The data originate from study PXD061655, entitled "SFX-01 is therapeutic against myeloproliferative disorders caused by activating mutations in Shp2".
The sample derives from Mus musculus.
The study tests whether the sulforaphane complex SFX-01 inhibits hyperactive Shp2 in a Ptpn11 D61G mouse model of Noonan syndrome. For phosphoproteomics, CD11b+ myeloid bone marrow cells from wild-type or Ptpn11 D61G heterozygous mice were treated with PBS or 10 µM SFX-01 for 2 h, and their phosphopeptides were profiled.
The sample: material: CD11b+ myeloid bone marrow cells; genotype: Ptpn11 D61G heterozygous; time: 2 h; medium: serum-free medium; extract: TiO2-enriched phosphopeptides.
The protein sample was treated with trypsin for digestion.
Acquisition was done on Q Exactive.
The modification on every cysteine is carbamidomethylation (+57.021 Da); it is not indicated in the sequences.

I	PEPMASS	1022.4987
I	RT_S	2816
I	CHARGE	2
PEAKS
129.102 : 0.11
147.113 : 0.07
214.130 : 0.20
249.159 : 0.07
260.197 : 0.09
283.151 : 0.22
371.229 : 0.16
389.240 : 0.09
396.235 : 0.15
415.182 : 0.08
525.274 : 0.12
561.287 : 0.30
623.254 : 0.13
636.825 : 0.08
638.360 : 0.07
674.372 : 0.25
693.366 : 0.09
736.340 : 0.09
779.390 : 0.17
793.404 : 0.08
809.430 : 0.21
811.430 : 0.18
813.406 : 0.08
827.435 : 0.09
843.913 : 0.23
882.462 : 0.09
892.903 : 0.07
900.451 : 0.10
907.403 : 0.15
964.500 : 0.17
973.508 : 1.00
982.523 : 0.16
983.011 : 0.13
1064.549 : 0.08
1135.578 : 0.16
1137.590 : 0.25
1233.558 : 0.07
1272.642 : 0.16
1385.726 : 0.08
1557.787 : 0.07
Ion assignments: y1 (147.113), y2 (260.197), y3 (389.240), y5 (561.287), y6 (674.372), y7 (811.430), y8 (882.462), y11 (1137.590), b2 (214.130), b5 (623.254), b6 (736.340), b8 (907.403), b12 (1233.558), b17^2 (892.903), y1-18 (129.102), y3-18 (371.229), b3-98 (283.151), b4-98 (396.235), b5-98 (525.274), b6-98 (638.360), b8-98 (809.430), b11-98 (1064.549), b12-98 (1135.578), b13-98 (1272.642), b13-98^2 (636.825), b14-98 (1385.726), b14-98^2 (693.366), b16-98 (1557.787), b16-98^2 (779.390), b17-98^2 (843.913), b18-98^2 (900.451), p-98^2 (973.508), int LGDE (415.182)
Putative peptide: RGS[+79.9663]LELGNPSAAHLGDELK
ID confidence: high
Not ruled out: n/a
Chemical formula: C83H139N26O32P
Calculated mass: 2042.9786 Da
Mass error: +2.1 ppm
Cleavages seen: 11 of 18
Species: Mus musculus
Residues whose order the peaks leave open: R1-G2, S3-E5, G7-N8, P9-A11, G15-D16